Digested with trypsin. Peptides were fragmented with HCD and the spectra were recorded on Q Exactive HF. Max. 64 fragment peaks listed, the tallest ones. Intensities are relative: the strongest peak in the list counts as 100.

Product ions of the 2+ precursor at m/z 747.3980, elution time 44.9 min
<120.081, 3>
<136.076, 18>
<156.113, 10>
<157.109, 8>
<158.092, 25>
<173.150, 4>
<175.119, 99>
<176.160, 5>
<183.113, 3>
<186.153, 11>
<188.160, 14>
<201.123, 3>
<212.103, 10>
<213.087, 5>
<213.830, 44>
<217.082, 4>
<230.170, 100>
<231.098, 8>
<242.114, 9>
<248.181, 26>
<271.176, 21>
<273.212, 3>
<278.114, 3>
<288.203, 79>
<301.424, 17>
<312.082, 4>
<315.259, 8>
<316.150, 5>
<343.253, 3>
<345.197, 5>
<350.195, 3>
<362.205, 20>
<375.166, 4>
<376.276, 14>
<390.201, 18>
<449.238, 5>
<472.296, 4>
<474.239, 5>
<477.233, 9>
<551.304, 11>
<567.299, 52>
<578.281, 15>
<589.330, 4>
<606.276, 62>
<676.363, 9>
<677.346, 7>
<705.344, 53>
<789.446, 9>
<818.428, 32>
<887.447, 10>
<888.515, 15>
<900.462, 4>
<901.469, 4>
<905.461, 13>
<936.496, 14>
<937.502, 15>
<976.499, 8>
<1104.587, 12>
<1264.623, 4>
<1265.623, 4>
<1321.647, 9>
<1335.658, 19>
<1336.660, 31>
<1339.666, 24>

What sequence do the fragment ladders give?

Taking the precursor at m/z 747.3980 with its charge of 2+, we get a neutral mass of 1492.781 Da.

y ladder from the C-terminus, baseline water + proton = 19.018:
y1 175.119: +156.101 = R
y2 288.203: +113.084 = L/I
y? 589.330: +301.127 = an unresolved gap
y? 676.363: +87.033 = S
y? 789.446: +113.083 = L/I
y? 888.515: +99.069 = V
y? 1104.587: +216.072 = possibly D + T, or E + S (order not shown)
From the last y ion to the whole peptide (MH+): 389.20 = C(+57.02) with the terminal +229.16

b fragments, read from the N-terminus, starting with one proton (1.007):
b1 390.201: +389.194 = C(+57.02) with the terminal +229.16
b2 477.233: +87.032 = S
b3 606.276: +129.043 = E
b4 705.344: +99.068 = V
b5 818.428: +113.084 = L/I
b6 905.461: +87.033 = S
b7 976.499: +71.038 = A

Given the precursor mass, the b ion at 976.499 and the y ion at 288.203 break bonds that are 230.09 apart: possibly E + T, or M + V (order not shown)

Sequence with mass gaps: [+229.1629]-C[+57.0215]SEVLSA<gap 230.09>LR. Read L as L or I.

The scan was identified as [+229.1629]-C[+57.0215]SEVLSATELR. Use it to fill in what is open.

230.09 Da is TE, whose residues add up to 230.090.
The peptide's calculated mass is 1492.776 Da.

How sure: high
Annotated peaks:
* 175.119 = y1
* 288.203 = y2
* 589.330 = y5
* 676.363 = y6
* 789.446 = y7
* 888.515 = y8
* 1104.587 = y10
* 390.201 = b1
* 477.233 = b2
* 606.276 = b3
* 705.344 = b4
* 818.428 = b5
* 905.461 = b6
* 976.499 = b7
* 157.109 = y1-H2O
* 158.092 = y1-NH3
* 271.176 = y2-NH3
* 887.447 = b6-H2O
* 362.205 = a1
* 449.238 = a2
* 578.281 = a3
* 677.346 = a4
* 183.113 = internal LS-H2O
* 201.123 = internal LS
* 213.087 = internal TE-H2O
* 217.082 = internal SE
* 231.098 = internal TE
* 316.150 = internal SEV
* 230.170 = tag ion